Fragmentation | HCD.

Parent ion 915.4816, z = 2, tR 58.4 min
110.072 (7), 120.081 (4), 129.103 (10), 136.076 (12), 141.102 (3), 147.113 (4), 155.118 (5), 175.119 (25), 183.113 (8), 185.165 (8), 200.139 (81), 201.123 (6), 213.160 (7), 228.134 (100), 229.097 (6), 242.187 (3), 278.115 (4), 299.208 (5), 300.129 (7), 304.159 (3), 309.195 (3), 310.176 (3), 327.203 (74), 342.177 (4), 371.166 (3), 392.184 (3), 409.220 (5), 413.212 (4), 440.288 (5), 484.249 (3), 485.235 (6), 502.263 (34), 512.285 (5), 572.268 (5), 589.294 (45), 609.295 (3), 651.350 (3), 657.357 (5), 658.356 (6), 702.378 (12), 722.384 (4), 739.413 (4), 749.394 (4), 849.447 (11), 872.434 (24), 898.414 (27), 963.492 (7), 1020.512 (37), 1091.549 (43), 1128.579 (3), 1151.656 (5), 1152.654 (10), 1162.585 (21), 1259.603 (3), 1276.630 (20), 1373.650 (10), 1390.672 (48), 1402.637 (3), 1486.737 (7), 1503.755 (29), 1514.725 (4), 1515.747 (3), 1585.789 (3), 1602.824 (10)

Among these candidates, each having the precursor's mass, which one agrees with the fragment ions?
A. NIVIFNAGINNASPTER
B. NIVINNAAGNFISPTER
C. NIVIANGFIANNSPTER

The answer is B, NIVINNAAGNFISPTER. Compare the matched b and y ions: 10 for A, 19 for B and 10 for C.

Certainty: very high, 99%
Fragment matches:
- 228.134: b(2)
- 200.139: a(2)
- 327.203: b(3)
- 1390.672: y(13)
- 589.294: y(5)
- 1091.549: y(10)
- 1020.512: y(9)
- 502.263: y(4)
- 1503.755: y(14)
- 175.119: y(1)
- 1162.585: y(11)
- 1276.630: y(12)
- 702.378: y(6)
- 849.447: y(7)
- 1602.824: y(15)
- 1373.650: y(13)-NH3
- 185.165: IV-CO internal
- 183.113: IS-H2O internal
- 213.160: IV internal
- 963.492: y(8)
- 300.129: NNA internal
- 1486.737: y(14)-NH3
- 485.235: y(4)-NH3
- 201.123: IS internal
- 299.208: a(3)
- 440.288: b(4)
- 572.268: y(5)-NH3
- 120.081: Imm-F
- 342.177: INN internal
- 722.384: b(7)-NH3
- 413.212: INNA internal
- 739.413: b(7)
- 1259.603: y(12)-NH3
- 1128.579: b(11)
- 371.166: NNAA internal
- 309.195: b(3)-H2O
- 651.350: b(6)-NH3
- 1585.789: y(15)-NH3
- 484.249: y(4)-H2O
- 304.159: y(2)
- 310.176: b(3)-NH3